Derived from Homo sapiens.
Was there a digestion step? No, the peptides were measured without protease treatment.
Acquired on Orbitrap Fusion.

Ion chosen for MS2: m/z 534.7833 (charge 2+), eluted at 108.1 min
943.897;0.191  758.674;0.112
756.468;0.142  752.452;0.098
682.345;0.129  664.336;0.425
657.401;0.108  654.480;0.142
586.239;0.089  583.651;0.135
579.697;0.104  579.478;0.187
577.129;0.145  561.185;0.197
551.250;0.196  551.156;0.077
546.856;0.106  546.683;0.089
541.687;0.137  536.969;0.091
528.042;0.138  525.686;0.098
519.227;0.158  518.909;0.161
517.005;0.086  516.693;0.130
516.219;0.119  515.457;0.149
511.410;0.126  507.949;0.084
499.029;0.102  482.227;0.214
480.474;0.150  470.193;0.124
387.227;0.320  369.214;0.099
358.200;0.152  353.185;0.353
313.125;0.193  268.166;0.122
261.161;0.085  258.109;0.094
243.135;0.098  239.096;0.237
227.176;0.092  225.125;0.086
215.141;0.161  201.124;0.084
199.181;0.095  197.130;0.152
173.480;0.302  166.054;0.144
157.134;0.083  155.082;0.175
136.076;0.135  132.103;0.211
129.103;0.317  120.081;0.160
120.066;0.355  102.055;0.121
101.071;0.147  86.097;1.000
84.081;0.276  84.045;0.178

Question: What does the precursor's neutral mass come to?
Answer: Evaluating 2 × (m/z − 1.00728) gives 1067.552 Da.

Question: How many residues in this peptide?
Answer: 10 residues long.

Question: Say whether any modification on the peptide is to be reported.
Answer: Yes: cyclisation to pyroglutamate on the N-terminus.

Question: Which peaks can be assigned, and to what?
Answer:
| m/z | ion |
|---|---|
| 120.066 | y1 |
| 387.227 | y4 |
| 225.125 | b2 |
| 353.185 | b3 |
| 482.227 | b4 |
| 682.345 | b6 |
| 102.055 | y1-H2O |
| 215.141 | y2-H2O |
| 369.214 | y4-H2O |
| 551.250 | b5-H2O |
| 664.336 | b6-H2O |
| 84.045 | a1 |
| 197.130 | a2 |
| 268.166 | LPG internal |
| 86.097 | imm L/I |
| 101.071 | imm Q |

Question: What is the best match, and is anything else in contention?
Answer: [-17.0265]-QLQESLPGLT, confident

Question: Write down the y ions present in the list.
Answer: y1 and y4.

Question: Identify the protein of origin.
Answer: Protein phosphatase EYA4 (EYA4, O95677), residues 311 to 320.